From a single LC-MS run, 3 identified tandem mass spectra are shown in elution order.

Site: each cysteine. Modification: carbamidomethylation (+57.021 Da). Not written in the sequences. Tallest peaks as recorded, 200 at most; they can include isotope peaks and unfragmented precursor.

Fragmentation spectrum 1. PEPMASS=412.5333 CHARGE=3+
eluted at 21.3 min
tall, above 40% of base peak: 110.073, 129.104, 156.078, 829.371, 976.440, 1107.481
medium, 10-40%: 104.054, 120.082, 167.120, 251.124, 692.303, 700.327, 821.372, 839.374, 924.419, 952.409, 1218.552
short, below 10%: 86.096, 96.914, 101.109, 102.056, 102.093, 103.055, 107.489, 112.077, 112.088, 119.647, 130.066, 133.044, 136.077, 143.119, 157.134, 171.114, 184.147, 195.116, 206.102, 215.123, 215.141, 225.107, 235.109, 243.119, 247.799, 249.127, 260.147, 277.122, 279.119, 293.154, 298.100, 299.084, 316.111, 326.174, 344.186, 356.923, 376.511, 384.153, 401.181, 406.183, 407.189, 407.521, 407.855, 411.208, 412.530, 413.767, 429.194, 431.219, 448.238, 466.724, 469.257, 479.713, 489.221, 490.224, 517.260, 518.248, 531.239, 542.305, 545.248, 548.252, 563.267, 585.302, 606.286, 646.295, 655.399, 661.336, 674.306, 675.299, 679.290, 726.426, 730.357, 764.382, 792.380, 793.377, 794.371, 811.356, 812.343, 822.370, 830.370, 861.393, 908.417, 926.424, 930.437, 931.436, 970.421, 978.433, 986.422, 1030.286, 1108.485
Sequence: KMFEDRLCH
Assignment confidence: 99%
Precursor mass error: +15.7 ppm
Bond coverage: 8 of 8
Protein: Glutathione S-transferase class-mu 26 kDa isozyme (P08515)
Position in protein: 131-139
Taxon: Schistosoma japonicum
Peptide ends: one end was not made by the enzyme
Annotated peaks: L/I immonium at 86.10, a1 at 101.11, E immonium at 102.06, M immonium at 104.05, H immonium at 110.07, R-NH3 immonium at 112.09, F immonium at 120.08, C(cam) immonium at 133.04, y1 at 156.08, b2-NH3 at 243.12, int. FE-CO at 249.13, int. MF-CO at 251.12, b2 at 260.15, int. FE at 277.12, int. MF at 279.12, y4²⁺ at 293.15, y2-H2O at 298.10, y2 at 316.11, int. EDR at 401.18, y6-H2O²⁺ at 406.18, precursor³⁺ at 412.53, y3 at 429.19, b4-H2O at 518.25, int. FEDR at 548.25, y4 at 585.30, y5 at 700.33, y6-H2O at 811.36, y6-NH3 at 812.34, y6 at 829.37, y6 isotope at 830.37, y7 at 976.44, y8 at 1107.48, y8 isotope at 1108.49

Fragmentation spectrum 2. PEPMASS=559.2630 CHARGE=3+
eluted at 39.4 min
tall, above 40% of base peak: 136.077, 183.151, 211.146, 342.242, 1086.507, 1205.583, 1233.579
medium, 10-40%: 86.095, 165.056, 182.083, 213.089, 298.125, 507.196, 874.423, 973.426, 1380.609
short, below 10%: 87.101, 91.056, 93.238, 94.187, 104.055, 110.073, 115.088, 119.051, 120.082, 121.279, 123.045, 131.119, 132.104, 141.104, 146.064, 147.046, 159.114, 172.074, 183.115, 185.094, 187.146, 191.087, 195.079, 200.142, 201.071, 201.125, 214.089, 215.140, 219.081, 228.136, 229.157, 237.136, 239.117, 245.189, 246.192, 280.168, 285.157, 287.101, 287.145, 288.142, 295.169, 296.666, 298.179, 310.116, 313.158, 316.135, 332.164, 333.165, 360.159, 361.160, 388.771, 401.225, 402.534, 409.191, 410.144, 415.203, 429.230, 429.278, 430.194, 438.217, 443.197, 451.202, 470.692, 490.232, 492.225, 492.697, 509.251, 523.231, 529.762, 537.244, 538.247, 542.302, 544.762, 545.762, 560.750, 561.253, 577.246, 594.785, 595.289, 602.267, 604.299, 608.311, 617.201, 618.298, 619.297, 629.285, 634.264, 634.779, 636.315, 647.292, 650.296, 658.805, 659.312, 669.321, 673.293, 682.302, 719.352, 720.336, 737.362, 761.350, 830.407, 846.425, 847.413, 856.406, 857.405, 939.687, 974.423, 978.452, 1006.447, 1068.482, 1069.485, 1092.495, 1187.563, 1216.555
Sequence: LNGDHVTHPDFM(+15.99)LY as its M+1 isotope
Assignment confidence: 99%
Bond coverage: 10 of 13
Protein: Glutathione S-transferase class-mu 26 kDa isozyme (P08515)
Position in protein: 143-156
Taxon: Schistosoma japonicum
Annotated peaks: L/I immonium at 86.10, M immonium at 104.06, H immonium at 110.07, F immonium at 120.08, Y immonium at 136.08, int. NG at 172.07, y1 at 182.08, int. VT-H2O at 183.12, int. PD-CO at 185.09, a2 at 200.14, int. VT at 201.13, int. PD at 213.09, b2 at 228.14, int. HV at 237.14, int. TH at 239.12, b3 at 285.16, int. NGD at 287.10, y2 at 295.17, int. GDH at 310.12, int. PDF at 360.16, int. PDF isotope at 361.16, int. DFM(+15.99) at 410.14, int. PDFM(+15.99) at 507.20, a5 at 509.25, b5 at 537.24, b5 isotope at 538.25, b6-H2O at 618.30, b6-H2O isotope at 619.30, b6 at 636.32, b12-NH3²⁺ at 682.30, b7-H2O at 719.35, b7-NH3 at 720.34, b7 at 737.36, a8 at 846.43, b8-H2O at 856.41, b8-H2O isotope at 857.41, b8 at 874.42, b10 at 1086.51, a11 at 1205.58, b11-NH3 at 1216.56, b11 at 1233.58, b12 at 1380.61

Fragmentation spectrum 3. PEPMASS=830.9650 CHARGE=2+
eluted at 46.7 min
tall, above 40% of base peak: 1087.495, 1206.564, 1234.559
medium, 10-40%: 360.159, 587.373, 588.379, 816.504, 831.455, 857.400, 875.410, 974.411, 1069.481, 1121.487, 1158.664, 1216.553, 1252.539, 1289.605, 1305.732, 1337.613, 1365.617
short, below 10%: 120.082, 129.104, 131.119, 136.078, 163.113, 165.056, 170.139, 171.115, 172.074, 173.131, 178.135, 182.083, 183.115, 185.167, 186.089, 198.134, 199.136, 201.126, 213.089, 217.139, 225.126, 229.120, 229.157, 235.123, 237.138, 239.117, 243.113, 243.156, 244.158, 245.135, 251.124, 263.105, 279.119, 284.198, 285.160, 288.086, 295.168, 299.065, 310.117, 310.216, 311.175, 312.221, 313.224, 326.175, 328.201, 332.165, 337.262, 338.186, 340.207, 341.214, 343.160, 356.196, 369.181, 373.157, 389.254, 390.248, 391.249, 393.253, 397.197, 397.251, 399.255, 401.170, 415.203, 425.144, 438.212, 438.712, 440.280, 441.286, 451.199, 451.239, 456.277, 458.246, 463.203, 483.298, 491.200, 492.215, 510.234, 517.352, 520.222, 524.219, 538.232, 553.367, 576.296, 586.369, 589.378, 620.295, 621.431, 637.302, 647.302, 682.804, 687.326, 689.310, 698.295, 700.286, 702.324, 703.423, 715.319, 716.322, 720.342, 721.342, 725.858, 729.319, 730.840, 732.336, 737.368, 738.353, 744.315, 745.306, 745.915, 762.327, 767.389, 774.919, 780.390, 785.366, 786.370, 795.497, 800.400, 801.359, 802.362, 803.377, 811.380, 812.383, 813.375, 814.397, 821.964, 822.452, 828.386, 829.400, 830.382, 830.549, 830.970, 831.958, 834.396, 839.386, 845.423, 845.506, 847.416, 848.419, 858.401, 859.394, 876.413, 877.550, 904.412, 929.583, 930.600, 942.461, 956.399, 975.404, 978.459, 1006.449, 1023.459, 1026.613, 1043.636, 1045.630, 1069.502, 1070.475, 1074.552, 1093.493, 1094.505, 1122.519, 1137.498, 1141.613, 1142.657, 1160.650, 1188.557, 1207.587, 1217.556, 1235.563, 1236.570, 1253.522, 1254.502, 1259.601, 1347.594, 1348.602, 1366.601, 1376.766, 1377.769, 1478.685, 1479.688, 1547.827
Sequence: IGNAFDNIIDAKRTL
Assignment confidence: 90%
Precursor mass error: +12.7 ppm
Bond coverage: 12 of 14
Peptide ends: one end was not made by the enzyme
Annotated peaks: F immonium at 120.08, b2 at 171.12, b3 at 285.16, a4 at 328.20, b4-H2O at 338.19, b4 at 356.20, y3 at 389.25, y4 at 517.35, y5 at 588.38, y5 isotope at 589.38, y6 at 703.42, b7-NH3 at 715.32, b7-NH3 isotope at 716.32, b7 at 732.34, y13²⁺ at 745.92, y7 at 816.50, precursor-H2O²⁺ at 821.96, precursor-NH3²⁺ at 822.45, b8-NH3 at 828.39, b8 at 845.42, y8 at 929.58, y9-NH3 at 1026.61, y9 at 1043.64, y10-NH3 at 1141.61, y10 at 1158.66, y11 at 1305.73, y12 at 1376.77, y12 isotope at 1377.77, y14 at 1547.83

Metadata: Species: Malus domestica. The study asks whether the apple kinase MdMPK4 phosphorylates the transcription factor MdERF17, which contributes to chlorophyll degradation in fruit peel. An in vitro kinase assay was run and the reaction product was analysed by LC-MS/MS to map phosphorylation sites. In vitro kinase reaction products separated by 10% SDS-PAGE and stained with Coomassie; in-gel chymotrypsin digestion; nanoflow UPLC on an in-house C18 column (6-95% acetonitrile); Q Exactive top-20 data-dependent acquisition. The sample: extract: in-gel chymotrypsin digest. Digestion enzyme: chymotrypsin. Recorded on Q Exactive.